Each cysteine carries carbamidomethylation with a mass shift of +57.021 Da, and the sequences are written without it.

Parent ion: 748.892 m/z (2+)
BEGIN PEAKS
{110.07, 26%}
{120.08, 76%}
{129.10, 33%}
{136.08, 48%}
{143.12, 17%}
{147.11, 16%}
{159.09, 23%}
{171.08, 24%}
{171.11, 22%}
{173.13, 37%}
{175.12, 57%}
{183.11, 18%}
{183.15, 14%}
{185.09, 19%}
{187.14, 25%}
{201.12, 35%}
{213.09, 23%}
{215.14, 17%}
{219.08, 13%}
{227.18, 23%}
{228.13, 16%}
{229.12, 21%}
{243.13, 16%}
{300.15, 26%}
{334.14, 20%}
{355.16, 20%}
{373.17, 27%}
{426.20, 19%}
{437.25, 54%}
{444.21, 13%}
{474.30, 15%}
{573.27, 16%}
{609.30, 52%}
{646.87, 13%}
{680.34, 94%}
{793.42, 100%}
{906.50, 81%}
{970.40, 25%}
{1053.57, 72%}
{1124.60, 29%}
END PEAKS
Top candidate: SGLDAFLLAGDVYR (firm)
PTMs: none; Formula: C68H105N17O21; Calculated monoisotopic mass: 1495.7671 Da; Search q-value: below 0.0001; Source protein: Phenylalanine--tRNA ligase, mitochondrial (fars2, A0A8C4HAG6); Residues: 296-309; Order taken from the database: S1-D4, G10-D11, V12-Y13
Interpreted peaks:
BEGIN PEAKS
{110.07, 26%} none
{120.08, 76%} Imm-F
{129.10, 33%} none
{136.08, 48%} Imm-Y
{143.12, 17%} internal GL-CO
{147.11, 16%} none
{159.09, 23%} none
{171.08, 24%} none
{171.11, 22%} internal GL
{173.13, 37%} none
{175.12, 57%} y(1)
{183.11, 18%} none
{183.15, 14%} none
{185.09, 19%} none
{187.14, 25%} none
{201.12, 35%} internal LD-CO
{213.09, 23%} none
{215.14, 17%} none
{219.08, 13%} none
{227.18, 23%} internal LL
{228.13, 16%} none
{229.12, 21%} internal LD
{243.13, 16%} none
{300.15, 26%} internal LDA
{334.14, 20%} internal DAF
{355.16, 20%} b(4)-H2O
{373.17, 27%} b(4)
{426.20, 19%} b(5)-H2O
{437.25, 54%} y(3)
{444.21, 13%} b(5)
{474.30, 15%} none
{573.27, 16%} b(6)-H2O
{609.30, 52%} y(5)
{646.87, 13%} none
{680.34, 94%} y(6)
{793.42, 100%} y(7)
{906.50, 81%} y(8)
{970.40, 25%} none
{1053.57, 72%} y(9)
{1124.60, 29%} y(10)
END PEAKS

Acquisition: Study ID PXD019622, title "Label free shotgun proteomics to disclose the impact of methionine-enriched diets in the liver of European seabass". The biological material was derived from Dicentrarchus labrax. Experimental condition: material: liver; time: 85 days of feeding. Peptides were generated by digestion with trypsin. Instrument = Q Exactive.